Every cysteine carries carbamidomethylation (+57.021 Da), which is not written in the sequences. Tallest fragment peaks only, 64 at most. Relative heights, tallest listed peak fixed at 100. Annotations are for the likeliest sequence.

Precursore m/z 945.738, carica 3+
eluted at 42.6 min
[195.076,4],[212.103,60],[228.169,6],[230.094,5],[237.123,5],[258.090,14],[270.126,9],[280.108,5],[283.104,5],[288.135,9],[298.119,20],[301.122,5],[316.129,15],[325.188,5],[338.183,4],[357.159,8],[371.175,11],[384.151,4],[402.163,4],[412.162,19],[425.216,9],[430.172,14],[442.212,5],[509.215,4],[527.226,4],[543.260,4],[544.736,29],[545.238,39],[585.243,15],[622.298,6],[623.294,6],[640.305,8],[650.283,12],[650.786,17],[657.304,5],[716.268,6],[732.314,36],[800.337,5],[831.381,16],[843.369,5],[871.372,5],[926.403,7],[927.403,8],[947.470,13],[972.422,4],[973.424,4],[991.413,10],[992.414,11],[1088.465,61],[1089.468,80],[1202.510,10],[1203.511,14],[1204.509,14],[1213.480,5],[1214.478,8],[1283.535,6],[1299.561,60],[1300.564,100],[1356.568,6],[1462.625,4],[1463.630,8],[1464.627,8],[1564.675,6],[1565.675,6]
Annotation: 338.183 (y2+) | 425.216 (y3+) | 585.243 (y4+) | 732.314 (y5+) | 831.381 (y6+) | 991.413 (y7+) | 1088.465 (y8+) | 544.736 (y8++) | 1202.510 (y9+) | 1299.561 (y10+) | 650.283 (y10++) | 1462.625 (y11+) | 1203.511 (y20++) | 316.129 (b2+) | 430.172 (b3+) | 527.226 (b4+) | 640.305 (b5+) | 800.337 (b6+) | 871.372 (b7+) | 972.422 (b8+) | 298.119 (b2-H2O+) | 412.162 (b3-H2O+) | 509.215 (b4-H2O+) | 622.298 (b5-H2O+) | 288.135 (a2+) | 212.103 (int(NP)) | 230.094 (int(PC-CO)) | 258.090 (int(PC)) | 325.188 (int(NPI)) | 357.159 (int(PCV)) | 371.175 (int(PIC)) | 402.163 (int(TNGE)) | 442.212 (int(PICA)) | 543.260 (int(PICAT)) | 657.304 (int(PICATN)) | 545.238 (y8++ isotope) | 650.786 (y10++ isotope) | 973.424 (b8+ isotope) | 992.414 (y7+ isotope) | 1089.468 (y8+ isotope)
Plausible peptides:
#1 EWNPICATNGETYPNPCVFCSYR, 99%
Mods: only the fixed ones
Calculated monoisotopic mass: 2834.1887 Da
Cleavages seen: 17 of 22
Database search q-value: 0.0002
Protein match: Kazal-like domain-containing protein (A0A3Q2LLY5)
Order not fixed by the main ion series: E1-W2, N9-T12, Y22-R23

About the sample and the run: Origin (species): Equus caballus. Sample conditions: material: spermatozoa (semen pellet). The peptides come from proteins digested with trypsin. Acquisition details: instrument Q Exactive HF, fragmentation HCD.